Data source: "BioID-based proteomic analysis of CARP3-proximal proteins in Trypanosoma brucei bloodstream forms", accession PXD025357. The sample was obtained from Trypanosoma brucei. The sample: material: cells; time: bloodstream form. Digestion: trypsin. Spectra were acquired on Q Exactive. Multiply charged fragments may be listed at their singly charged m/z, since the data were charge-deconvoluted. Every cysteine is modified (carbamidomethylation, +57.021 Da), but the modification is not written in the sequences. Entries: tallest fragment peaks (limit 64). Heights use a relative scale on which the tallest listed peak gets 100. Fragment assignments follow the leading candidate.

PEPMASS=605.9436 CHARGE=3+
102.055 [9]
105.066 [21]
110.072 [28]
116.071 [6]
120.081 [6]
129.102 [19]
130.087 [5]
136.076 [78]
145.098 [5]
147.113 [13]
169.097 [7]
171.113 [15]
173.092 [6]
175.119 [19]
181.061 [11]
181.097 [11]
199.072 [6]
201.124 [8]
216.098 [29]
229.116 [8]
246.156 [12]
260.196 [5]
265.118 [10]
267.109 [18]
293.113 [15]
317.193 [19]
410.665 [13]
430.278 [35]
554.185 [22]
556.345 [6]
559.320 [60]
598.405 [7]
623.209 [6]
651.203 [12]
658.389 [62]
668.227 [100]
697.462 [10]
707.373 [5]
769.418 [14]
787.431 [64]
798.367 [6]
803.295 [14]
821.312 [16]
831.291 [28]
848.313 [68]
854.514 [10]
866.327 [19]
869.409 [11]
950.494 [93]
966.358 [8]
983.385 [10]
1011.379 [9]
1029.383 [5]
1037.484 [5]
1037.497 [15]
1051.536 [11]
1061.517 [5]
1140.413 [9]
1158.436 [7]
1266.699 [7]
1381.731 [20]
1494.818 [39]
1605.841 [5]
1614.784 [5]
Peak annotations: y1 +R 175.119, y2 +A 246.156, y3 +A 317.193, y4 +L 430.278, y5 +E 559.320, y6 +V 658.389, y7 +E 787.431, y8 +Y 950.494, y9 +T 1051.536, b2 +HE 267.109, b5 +DGD 554.185, b6 +N 668.227, b8 +PT 866.327, b9 +Y 1029.383, b10 +E 1158.436, y7-H2O 769.418, b6-NH3 651.203, b8-H2O 848.313, b9-H2O 1011.379, b10-H2O 1140.413, int. EV-CO 201.124, int. EV 229.116, int. TY 265.118, int. YE 293.113, immonium E 102.055, immonium H 110.072, immonium Y 136.076
Sequences that fit: {"HEDGDNPTYEVELAAR": "confident"}
Share of listed intensity explained: 66%; From protein: Carbamoyl phosphate synthase arginine-specific large chain (Tb05.6E7.720, Q57U86); Residues: 1359-1374; Neutral mass: 1814.809 Da; Order taken from the database: H1-E2, D3-D5